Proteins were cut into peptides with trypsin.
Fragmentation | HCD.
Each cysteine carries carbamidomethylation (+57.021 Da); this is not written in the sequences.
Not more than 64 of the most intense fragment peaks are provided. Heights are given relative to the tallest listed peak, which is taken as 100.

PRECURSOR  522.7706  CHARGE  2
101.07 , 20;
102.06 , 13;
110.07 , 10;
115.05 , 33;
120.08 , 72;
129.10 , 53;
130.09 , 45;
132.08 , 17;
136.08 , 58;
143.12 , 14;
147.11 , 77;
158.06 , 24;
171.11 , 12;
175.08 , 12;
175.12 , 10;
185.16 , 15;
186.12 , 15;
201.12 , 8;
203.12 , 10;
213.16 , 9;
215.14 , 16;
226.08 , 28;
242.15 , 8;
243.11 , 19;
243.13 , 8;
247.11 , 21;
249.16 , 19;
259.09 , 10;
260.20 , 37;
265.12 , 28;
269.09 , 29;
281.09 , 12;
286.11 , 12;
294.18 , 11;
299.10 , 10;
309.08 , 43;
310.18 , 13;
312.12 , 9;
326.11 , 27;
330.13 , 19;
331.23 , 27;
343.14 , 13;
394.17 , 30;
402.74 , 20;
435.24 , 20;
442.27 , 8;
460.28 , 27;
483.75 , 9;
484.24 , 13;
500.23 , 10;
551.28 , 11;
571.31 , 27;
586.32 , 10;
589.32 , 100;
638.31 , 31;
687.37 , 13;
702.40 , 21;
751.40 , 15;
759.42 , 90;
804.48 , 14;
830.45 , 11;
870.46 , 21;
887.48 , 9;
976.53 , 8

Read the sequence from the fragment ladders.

A precursor at m/z 522.7706 with charge 2+ means a neutral mass of 1043.527 Da.

Starting from water plus a proton (19.018), the y series reads from the C-terminus:
y1 147.11: +128.09 = K
y2 260.20: +113.09 = L/I
y3 331.23: +71.03 = A
y4 460.28: +129.05 = E
y5 589.32: +129.04 = E
y6 702.40: +113.08 = L/I
y7 759.42: +57.02 = G
y8 887.48: +128.06 = Q
MH+ - last y ion: 157.05 = N with the terminal +43.01

b-ion ladder, read starting at the N-terminus, from a single proton (1.007):
b1 158.06: +157.05 = N with the terminal +43.01
b2 286.11: +128.05 = Q
b3 343.14: +57.03 = G

Record: peptide [Carbamyl]-NQGIEEALK, matched; mass 1043.525 Da, calculated. The ladders do not distinguish L from I.

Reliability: 99%
Assigned peaks: 101.07 -> Q immonium; 102.06 -> E immonium; 129.10 -> y_1-18; 130.09 -> y_1-17; 143.12 -> internal GI-28; 147.11 -> y_1; 158.06 -> b_1; 171.11 -> internal GI; 215.14 -> internal IE-28; 243.13 -> internal IE; 259.09 -> internal EE; 260.20 -> y_2; 269.09 -> b_2-17; 286.11 -> b_2; 312.12 -> internal EEA-18; 326.11 -> b_3-17; 330.13 -> internal EEA; 331.23 -> y_3; 343.14 -> b_3; 435.24 -> y_8-18(2+); 442.27 -> y_4-18; 460.28 -> y_4; 571.31 -> y_5-18; 589.32 -> y_5; 702.40 -> y_6; 759.42 -> y_7; 870.46 -> y_8-17; 887.48 -> y_8